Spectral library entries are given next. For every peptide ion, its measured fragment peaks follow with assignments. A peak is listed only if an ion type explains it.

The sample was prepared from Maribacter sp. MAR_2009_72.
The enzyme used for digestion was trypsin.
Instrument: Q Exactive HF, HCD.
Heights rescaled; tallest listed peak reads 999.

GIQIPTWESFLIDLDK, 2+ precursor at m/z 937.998
- 129.102   62 "y1-H2O+"
- 143.118   252 "a2+"
- 147.113   38 "y1+"
- 159.091   39 "immonium W"
- 171.113   328 "b2+"
- 199.108   39 "PT internal"
- 214.155   92 "IQ-CO internal"
- 242.150   61 "IQ internal"
- 271.177   43 "a3+"
- 299.172   999 "b3+"
- 375.225   43 "y3+"
- 384.262   35 "a4+"
- 412.256   53 "b4+"
- 490.250   86 "y4+"
- 514.230   79 "PTWE internal"
- 601.261   32 "PTWES internal"
- 603.336   62 "y5+"
- 716.421   65 "y6+"
- 732.373   68 "y12++"
- 863.486   48 "y7+"
- 950.517   117 "y8+"
- 1079.563   88 "y9+"
- 1265.647   88 "y10+"
- 1366.689   58 "y11+"
- 1445.730   49 "y12-H2O+"
- 1463.743   705 "y12+"
- 1576.824   42 "y13+"
ID confidence: 99%

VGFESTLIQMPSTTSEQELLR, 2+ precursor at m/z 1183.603
- 175.119   36 "y1+"
- 205.097   23 "GF internal"
- 277.118   28 "FE internal"
- 334.139   31 "GFE internal"
- 401.285   22 "y3+"
- 405.213   24 "a4+"
- 433.207   41 "b4+"
- 603.278   35 "b6-H2O+"
- 658.386   33 "y5+"
- 706.374   33 "a7+"
- 716.360   80 "b7-H2O+"
- 734.376   63 "b7+"
- 829.447   33 "b8-H2O+"
- 847.459   48 "b8+"
- 874.462   36 "y7+"
- 957.495   31 "b9-H2O+"
- 975.513   96 "b9+"
- 1076.553   28 "y9+"
- 1106.557   38 "b10+"
- 1163.587   38 "y10+"
- 1243.616   41 "y11-NH3+"
- 1260.644   999 "y11+"
- 1374.639   27 "b13-NH3+"
- 1391.683   402 "b13+"
- 1501.747   63 "y13-H2O+"
- 1502.715   176 "y13-NH3+"
- 1519.742   479 "y13+"
- 1632.829   307 "y14+"
- 1745.916   91 "y15+"
- 1846.963   34 "y16+"
ID confidence: 99%

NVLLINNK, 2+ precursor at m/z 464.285
- 72.081   344 "immonium V"
- 84.081   191 "immonium K-NH3"
- 86.097   885 "immonium L/I"
- 87.056   46 "a1+"
- 129.102   279 "y1-H2O+"
- 130.086   90 "y1-NH3+"
- 147.113   142 "y1+"
- 186.123   999 "a2+"
- 199.180   100 "LL-CO internal"
- 214.118   331 "b2+"
- 227.175   109 "LL internal"
- 228.134   44 "IN internal"
- 244.131   42 "y2-NH3+"
- 261.156   114 "y2+"
- 327.203   112 "b3+"
- 358.171   67 "y3-NH3+"
- 375.198   200 "y3+"
- 488.281   201 "y4+"
- 601.366   188 "y5+"
- 714.450   242 "y6+"
ID confidence: 99%